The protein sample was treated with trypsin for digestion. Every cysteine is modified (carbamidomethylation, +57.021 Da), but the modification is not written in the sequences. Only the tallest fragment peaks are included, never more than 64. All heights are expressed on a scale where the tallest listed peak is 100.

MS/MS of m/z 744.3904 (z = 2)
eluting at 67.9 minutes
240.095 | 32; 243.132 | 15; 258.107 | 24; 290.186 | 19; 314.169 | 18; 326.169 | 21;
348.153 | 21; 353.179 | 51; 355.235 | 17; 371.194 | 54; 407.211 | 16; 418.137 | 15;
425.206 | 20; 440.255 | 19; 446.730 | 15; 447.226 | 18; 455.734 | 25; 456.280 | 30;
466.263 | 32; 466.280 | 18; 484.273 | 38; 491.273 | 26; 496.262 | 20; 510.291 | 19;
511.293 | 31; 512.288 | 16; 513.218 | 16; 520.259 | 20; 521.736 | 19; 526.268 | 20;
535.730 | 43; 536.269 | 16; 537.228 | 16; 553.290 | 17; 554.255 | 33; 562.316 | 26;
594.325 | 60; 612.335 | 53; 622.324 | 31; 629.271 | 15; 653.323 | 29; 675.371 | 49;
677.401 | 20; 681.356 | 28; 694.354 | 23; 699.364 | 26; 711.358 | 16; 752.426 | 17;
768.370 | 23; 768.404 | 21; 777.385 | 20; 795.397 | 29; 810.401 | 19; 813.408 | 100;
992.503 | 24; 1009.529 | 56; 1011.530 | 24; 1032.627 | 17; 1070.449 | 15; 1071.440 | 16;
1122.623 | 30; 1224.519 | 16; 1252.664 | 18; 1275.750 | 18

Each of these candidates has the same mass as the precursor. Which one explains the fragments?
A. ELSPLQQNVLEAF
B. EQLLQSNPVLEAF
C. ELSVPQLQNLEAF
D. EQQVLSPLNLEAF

The peptide is EQLLQSNPVLEAF (B). Matched ions (b and y): 3 for A, 9 for B, 3 for C and 3 for D.

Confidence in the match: secure, 99%
Assigned peaks: b2-H2O = 240.10, int. LE = 243.13, b2 = 258.11, int. LEA = 314.17, y3-H2O = 348.15, b3-H2O = 353.18, int. QLL = 355.24, b3 = 371.19, a4 = 456.28, b4-H2O = 466.26, b4 = 484.27, int. PVLEA = 510.29, b5-H2O = 594.33, b5 = 612.34, y6 = 675.37, b6-H2O = 681.36, b6 = 699.36, b7-H2O = 795.40, b7 = 813.41, b9-NH3 = 992.50, b9 = 1009.53, b10 = 1122.62